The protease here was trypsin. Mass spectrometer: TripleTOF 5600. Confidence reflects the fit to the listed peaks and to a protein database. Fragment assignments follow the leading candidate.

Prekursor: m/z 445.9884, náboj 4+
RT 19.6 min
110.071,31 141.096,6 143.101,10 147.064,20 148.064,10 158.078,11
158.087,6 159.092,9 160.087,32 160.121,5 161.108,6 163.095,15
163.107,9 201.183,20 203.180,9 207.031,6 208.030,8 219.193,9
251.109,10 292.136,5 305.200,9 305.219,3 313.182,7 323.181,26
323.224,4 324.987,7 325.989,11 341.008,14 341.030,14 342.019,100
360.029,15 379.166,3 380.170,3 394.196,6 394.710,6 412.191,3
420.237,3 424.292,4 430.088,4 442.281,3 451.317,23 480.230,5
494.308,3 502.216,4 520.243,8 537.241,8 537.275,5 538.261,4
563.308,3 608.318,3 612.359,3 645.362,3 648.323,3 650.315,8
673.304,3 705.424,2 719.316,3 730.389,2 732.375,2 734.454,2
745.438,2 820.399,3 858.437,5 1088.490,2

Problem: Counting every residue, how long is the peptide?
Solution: Number of residues: 13.

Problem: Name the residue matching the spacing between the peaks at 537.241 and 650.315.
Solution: That is a gap of 113.074, so it matches leucine or isoleucine (L/I) (residue mass 113.084).

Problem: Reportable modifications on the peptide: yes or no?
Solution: Yes, the peptide has acetylation on the N-terminus and an iTRAQ 8-plex tag on K13.

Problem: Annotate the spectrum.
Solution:
y1	451.317
b2	251.109
b3	379.166
b5	537.241
b6	650.315
b7(2+)	394.196
b8	858.437
b9(2+)	480.230
b10	1088.490
H immonium	110.071

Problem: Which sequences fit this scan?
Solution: [+42.0106]-AHQTGIHATEELK[+304.2054]
Conf.: 90%
Competing matches: none in contention

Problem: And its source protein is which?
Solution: Toll-like receptor 9 (TWF2, A0ABI8A3K9), residues 2 to 14.

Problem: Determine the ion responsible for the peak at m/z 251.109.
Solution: The ion at m/z 251.109 is b2, corresponding to the first 2 residues (AH), charge 1+.

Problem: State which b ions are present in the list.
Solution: b2, b3, b5, b6, b7, b8, b9 and b10.

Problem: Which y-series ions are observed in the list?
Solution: y1.